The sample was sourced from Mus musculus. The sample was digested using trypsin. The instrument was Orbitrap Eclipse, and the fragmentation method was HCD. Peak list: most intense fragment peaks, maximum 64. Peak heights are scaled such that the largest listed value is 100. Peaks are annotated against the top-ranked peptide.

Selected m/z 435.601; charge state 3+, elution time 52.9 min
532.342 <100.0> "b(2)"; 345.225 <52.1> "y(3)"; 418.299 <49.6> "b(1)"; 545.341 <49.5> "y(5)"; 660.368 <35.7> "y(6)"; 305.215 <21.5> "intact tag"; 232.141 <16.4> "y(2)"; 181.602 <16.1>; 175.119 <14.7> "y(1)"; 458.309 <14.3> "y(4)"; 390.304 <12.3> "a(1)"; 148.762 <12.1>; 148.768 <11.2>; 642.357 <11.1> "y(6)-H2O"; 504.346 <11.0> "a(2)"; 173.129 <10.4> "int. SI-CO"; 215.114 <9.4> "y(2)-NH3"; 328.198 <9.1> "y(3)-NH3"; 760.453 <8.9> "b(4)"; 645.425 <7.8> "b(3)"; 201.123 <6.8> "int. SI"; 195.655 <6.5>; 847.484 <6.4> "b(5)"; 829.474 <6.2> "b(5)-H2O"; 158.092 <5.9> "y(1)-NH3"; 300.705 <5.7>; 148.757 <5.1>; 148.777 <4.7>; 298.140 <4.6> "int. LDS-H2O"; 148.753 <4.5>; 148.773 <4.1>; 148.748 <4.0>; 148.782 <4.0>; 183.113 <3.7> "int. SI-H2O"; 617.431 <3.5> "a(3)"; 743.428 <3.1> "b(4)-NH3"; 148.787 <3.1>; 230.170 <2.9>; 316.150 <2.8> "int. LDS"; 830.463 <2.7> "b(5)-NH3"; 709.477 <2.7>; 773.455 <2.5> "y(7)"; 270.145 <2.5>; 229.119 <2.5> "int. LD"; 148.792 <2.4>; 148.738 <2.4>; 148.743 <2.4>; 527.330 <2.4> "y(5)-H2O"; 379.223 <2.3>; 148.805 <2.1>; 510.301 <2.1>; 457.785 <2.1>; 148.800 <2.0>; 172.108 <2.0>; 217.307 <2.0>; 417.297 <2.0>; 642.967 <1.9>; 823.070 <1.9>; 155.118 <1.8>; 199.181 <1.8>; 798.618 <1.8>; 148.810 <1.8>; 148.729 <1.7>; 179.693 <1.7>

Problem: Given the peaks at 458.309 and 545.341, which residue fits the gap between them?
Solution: The observed gap, 87.032, agrees with the residue mass of serine (S), 87.032.

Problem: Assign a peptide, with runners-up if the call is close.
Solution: (tmtpro)-LNLDSIIGR (prob. 0.99)

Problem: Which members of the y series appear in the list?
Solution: y1, y2, y3, y4, y5, y6 and y7.

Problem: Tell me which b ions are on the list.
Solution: b1, b2, b3, b4 and b5.

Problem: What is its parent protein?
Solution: Serine/threonine-protein phosphatase PP1-alpha catalytic subunit (Ppp1ca, P62137), residues 7 to 15.

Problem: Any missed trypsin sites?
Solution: Missed sites: 0.